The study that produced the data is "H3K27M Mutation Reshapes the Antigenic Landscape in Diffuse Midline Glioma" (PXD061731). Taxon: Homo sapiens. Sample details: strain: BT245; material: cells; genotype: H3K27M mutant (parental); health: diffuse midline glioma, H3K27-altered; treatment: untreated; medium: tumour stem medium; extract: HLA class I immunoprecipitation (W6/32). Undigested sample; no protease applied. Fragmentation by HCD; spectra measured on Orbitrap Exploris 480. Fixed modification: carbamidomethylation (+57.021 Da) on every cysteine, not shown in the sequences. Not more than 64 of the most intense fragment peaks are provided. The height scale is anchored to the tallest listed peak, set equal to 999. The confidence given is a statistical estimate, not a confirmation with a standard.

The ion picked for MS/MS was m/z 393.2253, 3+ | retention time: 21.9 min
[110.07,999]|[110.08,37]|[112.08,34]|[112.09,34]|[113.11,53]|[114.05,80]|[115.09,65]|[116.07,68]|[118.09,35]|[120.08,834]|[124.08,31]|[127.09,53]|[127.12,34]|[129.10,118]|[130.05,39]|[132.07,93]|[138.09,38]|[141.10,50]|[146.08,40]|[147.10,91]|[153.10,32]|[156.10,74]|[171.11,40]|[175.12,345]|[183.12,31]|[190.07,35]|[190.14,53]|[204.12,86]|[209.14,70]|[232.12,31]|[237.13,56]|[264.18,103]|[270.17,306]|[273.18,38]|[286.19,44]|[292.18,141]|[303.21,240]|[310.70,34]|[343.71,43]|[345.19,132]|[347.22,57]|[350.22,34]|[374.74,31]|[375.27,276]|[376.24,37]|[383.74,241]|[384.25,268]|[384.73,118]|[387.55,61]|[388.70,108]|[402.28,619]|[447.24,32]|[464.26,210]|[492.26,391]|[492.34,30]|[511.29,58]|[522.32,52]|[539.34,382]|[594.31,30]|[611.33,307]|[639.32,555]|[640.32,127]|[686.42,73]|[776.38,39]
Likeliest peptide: RTSFFHVKR
Posterior probability: 99%
Chemical formula: C54H84N18O12 | Calculated monoisotopic mass: 1176.6516 Da | Error: +2.1 ppm | Cleavages seen: 7 of 8 | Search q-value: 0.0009 | Taxon: Homo sapiens | Order taken from the database: T2-S3
Ions assigned: 110.07 [imm(H)] | 112.09 [imm(R-NH3)] | 120.08 [imm(F)] | 175.12 [y(1)] | 209.14 [int HV-CO] | 237.13 [int HV] | 270.17 [y(4)++] | 286.19 [y(2)-NH3] | 303.21 [y(2)] | 343.71 [y(5)++] | 345.19 [b(3)] | 387.55 [parent-NH3+++] | 388.70 [b(6)++] | 402.28 [y(3)] | 464.26 [a(4)] | 492.26 [b(4)] | 511.29 [y(8)++] | 522.32 [y(4)-NH3] | 539.34 [y(4)] | 611.33 [a(5)] | 639.32 [b(5)] | 686.42 [y(5)] | 776.38 [b(6)]